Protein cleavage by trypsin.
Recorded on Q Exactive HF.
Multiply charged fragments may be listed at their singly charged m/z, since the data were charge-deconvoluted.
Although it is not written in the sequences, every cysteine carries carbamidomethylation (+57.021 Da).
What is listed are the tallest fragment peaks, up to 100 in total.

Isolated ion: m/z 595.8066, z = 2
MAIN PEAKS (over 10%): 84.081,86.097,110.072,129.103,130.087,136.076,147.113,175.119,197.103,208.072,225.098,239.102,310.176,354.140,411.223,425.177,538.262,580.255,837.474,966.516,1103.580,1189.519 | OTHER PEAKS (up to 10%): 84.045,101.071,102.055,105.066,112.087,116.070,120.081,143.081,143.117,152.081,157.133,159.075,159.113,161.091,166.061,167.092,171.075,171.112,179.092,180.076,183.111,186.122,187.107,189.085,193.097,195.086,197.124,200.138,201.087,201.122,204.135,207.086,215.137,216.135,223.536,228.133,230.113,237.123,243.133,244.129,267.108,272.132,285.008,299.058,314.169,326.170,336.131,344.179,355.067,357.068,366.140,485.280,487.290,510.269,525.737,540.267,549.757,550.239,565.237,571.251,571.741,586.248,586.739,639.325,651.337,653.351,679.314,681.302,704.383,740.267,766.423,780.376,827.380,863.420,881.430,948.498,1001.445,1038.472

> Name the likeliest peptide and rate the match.
SHEALLETYK, very strong, 99%

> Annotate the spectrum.
imm(E-H2O) = 84.045, imm(K-NH3) = 84.081, imm(L/I) = 86.097, imm(E) = 102.055, imm(H) = 110.072, y1-H2O = 129.103, y1-NH3 = 130.087, imm(Y) = 136.076, y1 = 147.113, a2 = 197.103, EA internal = 201.087, b2-H2O = 207.086, LE-CO internal = 215.137, b2 = 225.098, LE internal = 243.133, HE internal = 267.108, y2 = 310.176, EAL internal = 314.169, b6++ = 326.170, b3-H2O = 336.131, LET internal = 344.179, b3 = 354.140, y3 = 411.223, b4 = 425.177, a5 = 510.269, b5 = 538.262, y4 = 540.267, b6 = 651.337, y5 = 653.351, y6 = 766.423, b7 = 780.376, y7 = 837.474, b8-H2O = 863.420, b8 = 881.430, y8-H2O = 948.498, y8 = 966.516, y9 = 1103.580